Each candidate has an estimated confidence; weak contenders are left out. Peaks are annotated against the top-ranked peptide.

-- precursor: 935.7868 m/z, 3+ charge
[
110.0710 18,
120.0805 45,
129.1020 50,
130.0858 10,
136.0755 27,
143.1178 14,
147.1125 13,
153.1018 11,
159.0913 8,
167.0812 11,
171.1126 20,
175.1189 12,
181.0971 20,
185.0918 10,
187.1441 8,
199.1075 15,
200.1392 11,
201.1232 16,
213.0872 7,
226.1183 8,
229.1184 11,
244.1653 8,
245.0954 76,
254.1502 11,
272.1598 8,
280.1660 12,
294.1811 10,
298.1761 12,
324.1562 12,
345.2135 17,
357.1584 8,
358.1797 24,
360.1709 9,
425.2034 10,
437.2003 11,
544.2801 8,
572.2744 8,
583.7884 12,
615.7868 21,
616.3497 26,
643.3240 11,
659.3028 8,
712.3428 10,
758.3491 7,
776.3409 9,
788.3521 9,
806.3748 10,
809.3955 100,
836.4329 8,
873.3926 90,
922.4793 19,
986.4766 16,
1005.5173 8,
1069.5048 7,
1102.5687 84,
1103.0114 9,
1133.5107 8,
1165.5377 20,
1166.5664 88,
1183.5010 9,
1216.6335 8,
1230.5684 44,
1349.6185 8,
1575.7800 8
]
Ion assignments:
  120.0805 immonium F
  136.0755 immonium Y
  175.1189 y1+
  200.1392 b2+
  229.1184 b4++
  280.1660 int PSL-H2O
  298.1761 int PSL
  324.1562 int PPE
  358.1797 int LPM[Oxidation]
  360.1709 b3+
  425.2034 int PPET
  437.2003 y7++
  572.2744 int PPETF
  583.7884 y10-CH4SO++
  615.7868 y10++
  659.3028 int PPETFS
  712.3428 y6-CH4SO+
  776.3409 y6+
  809.3955 y7-CH4SO+
  873.3926 y7+
  922.4793 y8-CH4SO+
  986.4766 y8+
  1133.5107 y9+
  1165.5377 b10+
  1166.5664 y10-CH4SO+
  1230.5684 y10+
  1349.6185 b12+
  1575.7800 b14+
Possible peptides:
1) AKC[Carbamidomethyl]PPETFSFPSLLPM[Oxidation]IPGM[Oxidation]YAYR, 99%
PTMs: carbamidomethylation on C3, oxidation on M16 and oxidation on M20
Molecular formula: C129H193N29O35S3
Precursor error: +0.3 ppm
Explained intensity: 53%
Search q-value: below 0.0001
Observed mass: 2804.339 Da

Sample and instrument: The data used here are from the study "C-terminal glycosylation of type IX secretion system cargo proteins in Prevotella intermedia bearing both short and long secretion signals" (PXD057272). Sampled organism(s): Prevotella intermedia ATCC 25611 = DSM 20706. Recorded for this sample: strain: ATCC 25611; medium: brain-heart infusion and tryptic soy broth with hemin, vitamin K and cysteine; time: 24 h growth. Enzyme used for proteolysis: trypsin. Instrument of acquisition: Orbitrap Fusion Lumos.